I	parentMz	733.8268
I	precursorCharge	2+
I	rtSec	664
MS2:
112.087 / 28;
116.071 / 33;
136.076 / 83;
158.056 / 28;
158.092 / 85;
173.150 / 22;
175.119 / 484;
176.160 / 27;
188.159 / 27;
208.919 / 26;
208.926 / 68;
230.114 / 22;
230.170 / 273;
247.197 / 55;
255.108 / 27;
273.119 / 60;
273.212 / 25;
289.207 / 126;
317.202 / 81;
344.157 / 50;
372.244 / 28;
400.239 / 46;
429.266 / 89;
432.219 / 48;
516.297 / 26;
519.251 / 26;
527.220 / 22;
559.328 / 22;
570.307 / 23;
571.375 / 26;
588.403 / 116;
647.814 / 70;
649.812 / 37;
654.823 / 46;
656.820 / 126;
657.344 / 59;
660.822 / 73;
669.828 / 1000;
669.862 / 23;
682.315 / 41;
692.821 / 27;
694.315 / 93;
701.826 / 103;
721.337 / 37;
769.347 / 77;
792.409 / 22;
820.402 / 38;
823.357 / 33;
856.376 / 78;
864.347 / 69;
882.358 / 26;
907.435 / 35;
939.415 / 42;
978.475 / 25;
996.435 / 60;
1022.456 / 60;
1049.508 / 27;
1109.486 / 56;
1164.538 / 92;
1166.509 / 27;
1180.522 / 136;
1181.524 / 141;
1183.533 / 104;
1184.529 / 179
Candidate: [TMT6plex]-SM[Oxidation]M[Oxidation]SSYSAADR
P(correct): 99%
Formula: C55[13C]4H96N15[15N]O23S2; Monoisotopic mass: 1465.6380 Da; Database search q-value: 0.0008; Taxon: Homo sapiens; Precursor neutral mass: 1465.639 Da; Order taken from the database: A8-D10
Matched peaks: 175.119 y1 | 230.170 tag ion | 289.207 a1 | 701.826 prec-CH4SO++ | 158.092 y1-NH3 | 136.076 imm(Y) | 317.202 b1 | 856.376 y8 | 769.347 y7 | 273.119 y2-NH3 | 344.157 y3-NH3 | 432.219 y4 | 400.239 b2-CH4SO | 939.415 y9-CH4SO | 682.315 y6 | 721.337 b5-CH4SO | 112.087 imm(R-NH3) | 519.251 y5 | 230.114 internal SAA

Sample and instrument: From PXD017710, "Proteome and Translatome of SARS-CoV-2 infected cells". The sample is from Homo sapiens. Conditions of this sample: run type: fraction series; material: cells; fraction: 3. Digestion protease: trypsin. MS instrument: Q Exactive HF | fragmentation: HCD.